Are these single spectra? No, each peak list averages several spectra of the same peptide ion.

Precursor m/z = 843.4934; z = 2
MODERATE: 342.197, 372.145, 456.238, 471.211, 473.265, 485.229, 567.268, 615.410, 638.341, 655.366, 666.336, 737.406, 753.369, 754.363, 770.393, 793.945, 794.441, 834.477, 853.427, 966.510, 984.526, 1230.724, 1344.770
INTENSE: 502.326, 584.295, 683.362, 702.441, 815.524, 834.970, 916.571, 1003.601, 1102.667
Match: VLENQVSTISITLLR (0.99)
Modified residues: none
Calculated mass: 1684.9723 Da
Bonds covered: 11 of 14
Order not shown by the fragments: T12-R15
Fragment annotation: 502.326 (y4), 615.410 (y5), 702.441 (y6), 815.524 (y7), 916.571 (y8), 1003.601 (y9), 1102.667 (y10), 1230.724 (y11), 1344.770 (y12), 737.406 (y13(2+)), 793.945 (y14(2+)), 342.197 (b3), 456.238 (b4), 584.295 (b5), 683.362 (b6), 770.393 (b7), 984.526 (b9), 567.268 (b5-NH3), 666.336 (b6-NH3), 753.369 (b7-NH3), 853.427 (b8-H2O), 966.510 (b9-H2O), 655.366 (a6), 834.477 (p-H2O(2+)), 834.970 (p-NH3(2+)), 372.145 (internal ENQ), 471.211 (internal ENQV), 485.229 (internal LENQ), 794.441 (y14(2+) 13C)

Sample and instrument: Species: Zea mays. Fragmentation method: CID.